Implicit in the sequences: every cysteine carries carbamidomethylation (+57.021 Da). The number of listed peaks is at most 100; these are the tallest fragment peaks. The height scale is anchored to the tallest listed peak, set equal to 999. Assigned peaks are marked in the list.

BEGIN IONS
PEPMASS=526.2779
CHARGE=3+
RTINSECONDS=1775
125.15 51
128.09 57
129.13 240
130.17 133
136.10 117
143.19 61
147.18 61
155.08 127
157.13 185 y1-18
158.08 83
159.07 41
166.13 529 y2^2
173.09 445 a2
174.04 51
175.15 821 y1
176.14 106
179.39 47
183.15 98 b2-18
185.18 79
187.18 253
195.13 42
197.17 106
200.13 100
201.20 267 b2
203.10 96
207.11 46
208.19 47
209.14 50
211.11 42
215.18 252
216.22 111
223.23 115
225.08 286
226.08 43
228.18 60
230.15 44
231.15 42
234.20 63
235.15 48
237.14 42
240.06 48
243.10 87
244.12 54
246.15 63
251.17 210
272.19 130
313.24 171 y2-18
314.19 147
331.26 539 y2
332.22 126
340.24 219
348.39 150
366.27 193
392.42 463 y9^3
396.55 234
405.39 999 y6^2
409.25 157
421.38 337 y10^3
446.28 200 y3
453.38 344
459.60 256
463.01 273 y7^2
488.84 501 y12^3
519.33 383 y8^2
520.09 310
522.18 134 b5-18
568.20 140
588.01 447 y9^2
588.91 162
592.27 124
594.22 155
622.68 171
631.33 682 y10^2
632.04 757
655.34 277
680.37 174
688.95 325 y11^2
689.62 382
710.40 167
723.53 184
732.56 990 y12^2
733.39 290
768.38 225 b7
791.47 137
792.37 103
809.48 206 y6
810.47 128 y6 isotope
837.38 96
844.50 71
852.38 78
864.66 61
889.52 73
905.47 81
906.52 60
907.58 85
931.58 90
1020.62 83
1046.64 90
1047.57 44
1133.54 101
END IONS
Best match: LSDSHLDIHIDRR, secure, 99%
Modified residues: none
Elemental formula: C66H109N23O22
Monoisotopic mass: 1575.8118 Da

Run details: Organism: Mycolicibacterium smegmatis. The sample: material: whole cells; medium: Middlebrook 7H9; time: mid-exponential phase (OD600 0.8); genotype: wild type. Enzymatic digestion was performed using trypsin. Tandem mass spectra were obtained on Orbitrap Fusion. Fragment tolerance: 0.5 m/z.